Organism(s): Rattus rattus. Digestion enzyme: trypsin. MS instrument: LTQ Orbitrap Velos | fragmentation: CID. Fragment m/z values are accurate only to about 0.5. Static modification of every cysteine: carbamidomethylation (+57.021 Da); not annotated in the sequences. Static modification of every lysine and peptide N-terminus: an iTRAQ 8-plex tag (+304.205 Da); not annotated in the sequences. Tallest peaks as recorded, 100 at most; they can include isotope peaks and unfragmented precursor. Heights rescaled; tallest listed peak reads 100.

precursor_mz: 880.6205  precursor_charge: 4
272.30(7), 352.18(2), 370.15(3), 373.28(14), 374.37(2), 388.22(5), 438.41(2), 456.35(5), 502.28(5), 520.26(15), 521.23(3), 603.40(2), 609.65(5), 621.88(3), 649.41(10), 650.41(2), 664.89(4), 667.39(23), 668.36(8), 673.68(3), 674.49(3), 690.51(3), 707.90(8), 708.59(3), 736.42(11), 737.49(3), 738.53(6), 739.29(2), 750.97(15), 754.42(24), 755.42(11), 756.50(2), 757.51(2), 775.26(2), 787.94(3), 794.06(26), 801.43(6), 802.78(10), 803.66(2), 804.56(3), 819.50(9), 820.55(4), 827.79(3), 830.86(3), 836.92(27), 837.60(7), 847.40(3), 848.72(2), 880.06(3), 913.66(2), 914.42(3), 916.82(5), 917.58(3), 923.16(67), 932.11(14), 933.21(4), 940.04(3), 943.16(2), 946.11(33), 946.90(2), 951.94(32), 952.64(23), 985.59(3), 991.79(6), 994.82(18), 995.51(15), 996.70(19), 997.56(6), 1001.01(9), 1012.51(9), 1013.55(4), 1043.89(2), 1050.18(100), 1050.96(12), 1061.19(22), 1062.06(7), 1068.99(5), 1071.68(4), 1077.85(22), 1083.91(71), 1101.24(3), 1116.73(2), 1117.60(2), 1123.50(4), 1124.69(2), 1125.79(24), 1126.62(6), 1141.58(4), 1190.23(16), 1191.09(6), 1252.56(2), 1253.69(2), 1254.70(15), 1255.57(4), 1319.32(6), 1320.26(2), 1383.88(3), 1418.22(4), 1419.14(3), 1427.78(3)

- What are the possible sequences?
  TRQHCTEEEEEEEEEEEEESFM[+15.9949]TPR (confidence 0.99)

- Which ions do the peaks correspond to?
  * 272.30 = y2
* 373.28 = y3
* 374.37 = y3 M+1
* 502.28 = y4-18
* 520.26 = y4
* 521.23 = y4 M+1
* 649.41 = y5-18
* 667.39 = y5
* 668.36 = y5 M+1
* 690.51 = b3
* 707.90 = b14(3+)
* 736.42 = y6-18
* 737.49 = y6-18 M+1
* 750.97 = b15(3+)
* 754.42 = y6
* 755.42 = y6 M+1
* 794.06 = b16(3+) or b10-18(2+)
* 802.78 = b10(2+)
* 836.92 = b17(3+)
* 923.16 = b19(3+) or b12-18(2+)
* 932.11 = b12(2+)
* 951.94 = b20(3+)
* 995.51 = y8-17
* 996.70 = b13(2+)
* 1001.01 = b21(3+)
* 1012.51 = y8
* 1013.55 = y8 M+1
* 1050.18 = b22(3+)
* 1061.19 = b14(2+)
* 1083.91 = b23(3+)
* 1123.50 = y9-18
* 1124.69 = y9-18 M+1
* 1125.79 = b15(2+)
* 1141.58 = y9
* 1190.23 = b16(2+)
* 1252.56 = y10-18
* 1254.70 = b17(2+)

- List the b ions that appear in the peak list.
  b3, b10, b12, b13, b14, b15, b16, b17, b20, b21, b22 and b23.

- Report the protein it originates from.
  Protein phosphatase 4, regulatory subunit 2 (Ppp4r2, D4A8H5, Rattus norvegicus), residues 291 to 315.